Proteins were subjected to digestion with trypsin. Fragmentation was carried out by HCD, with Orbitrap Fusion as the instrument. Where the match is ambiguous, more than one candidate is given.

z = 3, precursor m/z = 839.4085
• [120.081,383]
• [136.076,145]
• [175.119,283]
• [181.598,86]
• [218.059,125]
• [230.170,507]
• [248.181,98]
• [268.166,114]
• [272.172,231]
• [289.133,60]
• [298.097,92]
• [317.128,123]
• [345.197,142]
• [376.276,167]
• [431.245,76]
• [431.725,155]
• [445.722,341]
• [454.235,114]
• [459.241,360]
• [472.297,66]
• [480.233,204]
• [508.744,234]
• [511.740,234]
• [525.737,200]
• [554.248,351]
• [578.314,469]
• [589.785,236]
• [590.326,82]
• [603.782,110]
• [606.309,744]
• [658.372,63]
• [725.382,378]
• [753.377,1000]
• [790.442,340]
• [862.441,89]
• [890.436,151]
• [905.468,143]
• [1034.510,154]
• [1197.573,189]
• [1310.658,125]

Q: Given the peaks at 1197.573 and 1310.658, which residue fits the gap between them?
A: A difference of 113.085 is observed; it matches leucine or isoleucine (L/I), residue mass 113.084.

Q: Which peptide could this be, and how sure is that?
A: [+229.1629]-DNFFHC[+57.0215]GVLYEDSLSSQIR (high)

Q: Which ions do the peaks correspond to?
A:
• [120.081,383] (immonium F)
• [136.076,145] (immonium Y)
• [175.119,283] (y1)
• [181.598,86] (?)
• [218.059,125] (int(C[+57.0215]G))
• [230.170,507] (whole tag)
• [248.181,98] (?)
• [268.166,114] (?)
• [272.172,231] (?)
• [289.133,60] (?)
• [298.097,92] (int(HC[+57.0215]))
• [317.128,123] (int(C[+57.0215]GV))
• [345.197,142] (b1)
• [376.276,167] (?)
• [431.245,76] (a2)
• [431.725,155] (?)
• [445.722,341] (b5^2+)
• [454.235,114] (?)
• [459.241,360] (b2)
• [472.297,66] (?)
• [480.233,204] (?)
• [508.744,234] (?)
• [511.740,234] (?)
• [525.737,200] (b6^2+)
• [554.248,351] (b7^2+)
• [578.314,469] (a3)
• [589.785,236] (?)
• [590.326,82] (y5)
• [603.782,110] (b8^2+)
• [606.309,744] (b3)
• [658.372,63] (?)
• [725.382,378] (a4)
• [753.377,1000] (b4)
• [790.442,340] (y7)
• [862.441,89] (a5)
• [890.436,151] (b5)
• [905.468,143] (y8)
• [1034.510,154] (y9)
• [1197.573,189] (y10)
• [1310.658,125] (y11)

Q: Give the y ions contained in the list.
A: y1, y5, y7, y8, y9, y10 and y11.

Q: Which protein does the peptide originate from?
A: Integral membrane protein 2C (Itm2c, Q5PQL7), residues 93 to 111.